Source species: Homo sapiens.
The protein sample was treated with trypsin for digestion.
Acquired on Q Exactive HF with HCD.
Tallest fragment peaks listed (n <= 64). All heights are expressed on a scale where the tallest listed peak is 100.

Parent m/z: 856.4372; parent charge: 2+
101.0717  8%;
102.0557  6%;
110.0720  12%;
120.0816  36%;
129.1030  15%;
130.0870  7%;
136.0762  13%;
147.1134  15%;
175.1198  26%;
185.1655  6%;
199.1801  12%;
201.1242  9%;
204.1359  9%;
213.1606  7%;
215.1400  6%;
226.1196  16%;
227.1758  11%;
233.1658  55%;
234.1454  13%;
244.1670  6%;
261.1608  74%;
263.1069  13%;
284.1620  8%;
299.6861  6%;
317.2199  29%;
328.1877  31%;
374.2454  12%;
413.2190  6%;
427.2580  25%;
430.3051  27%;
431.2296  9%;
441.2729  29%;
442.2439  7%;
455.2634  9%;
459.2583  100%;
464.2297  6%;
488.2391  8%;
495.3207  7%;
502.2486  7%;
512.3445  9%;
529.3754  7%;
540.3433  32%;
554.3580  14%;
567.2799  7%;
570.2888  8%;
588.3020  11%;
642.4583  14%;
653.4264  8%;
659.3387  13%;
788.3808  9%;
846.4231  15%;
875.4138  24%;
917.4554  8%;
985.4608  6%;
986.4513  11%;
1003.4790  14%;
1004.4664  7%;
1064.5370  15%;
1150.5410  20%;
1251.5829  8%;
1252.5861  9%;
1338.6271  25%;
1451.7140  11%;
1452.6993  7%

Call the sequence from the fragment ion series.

Neutral mass 1710.860 Da (precursor m/z 856.4372, 2+).

y-ion series, C-terminus onward, starting at 19.018 (water plus a proton):
y1 147.1134: +128.0956 = K
y2 234.1454: +87.0320 = S
y4 459.2583: +225.1129 = possibly P + Q
y5 588.3020: +129.0437 = E
y6 659.3387: +71.0367 = A
y7 788.3808: +129.0421 = E
y8 875.4138: +87.0330 = S
y9 1003.4790: +128.0652 = Q
y10 1150.5410: +147.0620 = F
y11 1251.5829: +101.0419 = T
y12 1338.6271: +87.0442 = S
y13 1451.7140: +113.0869 = L/I
What remains between the final y ion and the whole peptide (MH+)? 260.15 = possibly F + L/I

b series read N-terminus first; origin at a proton (1.007):
b2 261.1608: +260.1535 = possibly F + L/I
b3 374.2454: +113.0846 = L/I

Together the steps give <gap 260.1535>LSTFQSEAE<gap 225.1129>SK, with each open stretch written as its mass. Leu and Ile weigh the same, so both are written L.

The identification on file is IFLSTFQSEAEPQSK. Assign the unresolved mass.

260.1535: IF, 260.152 by calculation
225.1129: PQ, 225.111 by calculation
Total: 1710.846 Da calculated, 1710.860 Da from the precursor.

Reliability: 99%
Annotation:
  101.0717 immonium Q
  102.0557 immonium E
  120.0816 immonium F
  129.1030 y1-H2O
  130.0870 y1-NH3
  147.1134 y1
  201.1242 int LS
  226.1196 int PQ
  233.1658 a2
  234.1454 y2
  261.1608 b2
  374.2454 b3
  459.2583 y4
  570.2888 y5-H2O
  588.3020 y5
  659.3387 y6
  788.3808 y7
  875.4138 y8
  985.4608 y9-H2O
  986.4513 y9-NH3
  1003.4790 y9
  1150.5410 y10
  1251.5829 y11
  1252.5861 y11 iso1
  1338.6271 y12
  1451.7140 y13